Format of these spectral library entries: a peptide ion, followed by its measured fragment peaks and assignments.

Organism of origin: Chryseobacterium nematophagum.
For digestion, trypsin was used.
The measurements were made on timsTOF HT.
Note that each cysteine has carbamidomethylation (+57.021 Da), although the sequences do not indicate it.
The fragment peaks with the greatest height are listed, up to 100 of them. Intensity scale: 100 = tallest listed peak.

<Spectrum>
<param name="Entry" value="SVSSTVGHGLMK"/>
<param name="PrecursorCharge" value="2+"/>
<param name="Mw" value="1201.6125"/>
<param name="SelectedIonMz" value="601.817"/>
<mzs>274.1392 278.1505 308.1702 325.1559 343.1625 365.1917 366.2037 391.2415 408.1900 426.2008 444.2061 448.2600 449.2476 464.2638 490.7572 491.2523 496.2313 539.2575 541.2756 549.2914 565.3052 565.3132 569.2694 584.3053 585.3184 592.8082 595.3031 606.3003 624.3327 626.2922 642.3406 652.3459 678.3389 696.3441 711.3759 720.3564 723.3959 727.3782 739.3757 741.4082 755.3710 755.3807 783.3842 812.3882 823.4373 824.4495 842.4166 842.4570 870.4162 876.4464 888.4326 893.4642 893.4692 897.4853 925.4722 929.4895 963.4731 980.5023 981.4829 997.5052 998.5093 1016.5216 1016.5443 1056.5154 1115.5916 1184.6252 1202.6239</mzs>
<intensities>1.86 1.09 1.30 1.16 1.64 2.88 1.07 1.12 1.53 1.93 2.51 7.46 1.11 2.20 1.28 1.21 2.84 1.56 2.80 1.15 1.20 1.79 5.02 1.38 11.32 2.71 1.76 3.80 1.01 4.24 38.94 2.45 1.33 1.06 2.59 1.85 2.31 1.39 9.47 27.59 1.66 1.17 2.87 3.00 1.98 4.51 1.11 20.21 7.20 1.06 1.66 1.12 1.44 1.02 5.39 25.15 2.49 3.70 1.00 2.82 9.47 100.00 2.41 1.82 4.01 2.73 21.58</intensities>
<label>"b3" "y2" "int. HGL" "" "b4-H2O" "int. GHGL" "" "y3" "" "" "b5-H2O" "y4" "" "" "" "" "" "" "" "y11-H2O++" "" "" "" "" "y5" "parent-H2O++" "" "" "" "" "y6" "" "" "" "" "" "" "a8" "" "y7" "b8" "" "" "b9" "" "y8-H2O" "" "y8" "" "" "" "" "" "a10" "b10" "y9" "" "" "" "" "y10-H2O" "y10" "" "b11" "y11" "" "parent"</label>
</Spectrum>
ID confidence: secure, 99%